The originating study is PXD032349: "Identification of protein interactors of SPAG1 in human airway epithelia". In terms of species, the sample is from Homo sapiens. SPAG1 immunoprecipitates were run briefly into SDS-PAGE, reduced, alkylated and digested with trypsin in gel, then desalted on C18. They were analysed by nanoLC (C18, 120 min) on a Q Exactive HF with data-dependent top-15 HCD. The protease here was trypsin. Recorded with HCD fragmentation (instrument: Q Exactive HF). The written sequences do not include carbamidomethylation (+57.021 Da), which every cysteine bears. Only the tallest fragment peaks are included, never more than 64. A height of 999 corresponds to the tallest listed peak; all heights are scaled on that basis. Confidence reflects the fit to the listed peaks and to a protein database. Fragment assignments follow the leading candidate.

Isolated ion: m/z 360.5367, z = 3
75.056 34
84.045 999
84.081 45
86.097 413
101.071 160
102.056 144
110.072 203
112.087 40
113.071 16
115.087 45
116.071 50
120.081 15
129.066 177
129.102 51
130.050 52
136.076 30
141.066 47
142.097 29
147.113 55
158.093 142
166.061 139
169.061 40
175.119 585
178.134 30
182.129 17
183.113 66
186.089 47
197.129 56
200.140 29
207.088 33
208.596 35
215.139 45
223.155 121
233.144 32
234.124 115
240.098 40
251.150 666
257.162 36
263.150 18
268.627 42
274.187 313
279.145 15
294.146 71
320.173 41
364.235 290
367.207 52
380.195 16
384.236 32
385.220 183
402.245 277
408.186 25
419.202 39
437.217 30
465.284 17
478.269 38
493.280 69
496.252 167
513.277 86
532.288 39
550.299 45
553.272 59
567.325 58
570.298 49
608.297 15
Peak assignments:
175.119 y1 +R
274.187 y2 +V
402.245 y3 +Q
251.150 b2 +LH
364.235 b3 +L
493.280 b4 +E
550.299 b5 +G
158.093 y1-NH3
257.162 y2-NH3
384.236 y3-H2O
385.220 y3-NH3
513.277 y4-NH3
570.298 y5-NH3
532.288 b5-H2O
223.155 a2
465.284 a4
186.089 internal GQ
380.195 internal HLE
437.217 internal HLEG
84.045 immonium E-H2O
86.097 immonium L/I
101.071 immonium Q
102.056 immonium E
110.072 immonium H
112.087 immonium R-NH3
ID: LHLEGQQVR [0.99]
Modifications: none
Molecular formula: C46H78N16O14
Calculated mass: 1078.5883 Da
Precursor error: -0.1 ppm
Intensity explained: 72%
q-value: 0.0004
Protein: Unconventional myosin-XVIIIa (MYO18A, Q92614)
Residues: 1444-1452
Organism: Homo sapiens
Measured neutral mass: 1078.588 Da